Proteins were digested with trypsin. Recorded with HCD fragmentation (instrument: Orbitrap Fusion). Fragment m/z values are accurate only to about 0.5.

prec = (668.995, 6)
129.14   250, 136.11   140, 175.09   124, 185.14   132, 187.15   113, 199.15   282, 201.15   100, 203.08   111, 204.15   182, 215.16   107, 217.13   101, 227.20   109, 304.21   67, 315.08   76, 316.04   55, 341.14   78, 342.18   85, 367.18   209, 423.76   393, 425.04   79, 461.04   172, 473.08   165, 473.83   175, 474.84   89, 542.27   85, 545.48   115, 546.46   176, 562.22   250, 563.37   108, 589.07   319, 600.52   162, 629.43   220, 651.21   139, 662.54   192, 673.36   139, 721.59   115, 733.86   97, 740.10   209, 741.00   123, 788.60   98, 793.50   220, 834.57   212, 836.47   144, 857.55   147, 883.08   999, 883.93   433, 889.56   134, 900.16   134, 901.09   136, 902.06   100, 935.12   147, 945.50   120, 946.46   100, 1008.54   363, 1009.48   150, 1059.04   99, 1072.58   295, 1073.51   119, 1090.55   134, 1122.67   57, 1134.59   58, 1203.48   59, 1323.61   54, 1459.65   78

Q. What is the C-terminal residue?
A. It is lysine (K).

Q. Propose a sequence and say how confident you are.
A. M[Oxidation]RHYEIVFMVHPDQSEQVPGM[Oxidation]IERYTGAITGAEGK - fairly high, 90%

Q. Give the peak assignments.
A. 204.15 is y2 | 461.04 is y5 | 562.22 is y6 | 304.21 is b2 | 367.18 is b5(2+) | 423.76 is b6(2+) | 945.50 is b7 | 1459.65 is b11 | 836.47 is b13(2+) | 1008.54 is b16(2+) | 1072.58 is b17(2+) | 129.14 is y1-H2O | 187.15 is y2-NH3 | 315.08 is y3-H2O | 136.11 is imm. Y | 563.37 is y6 iso1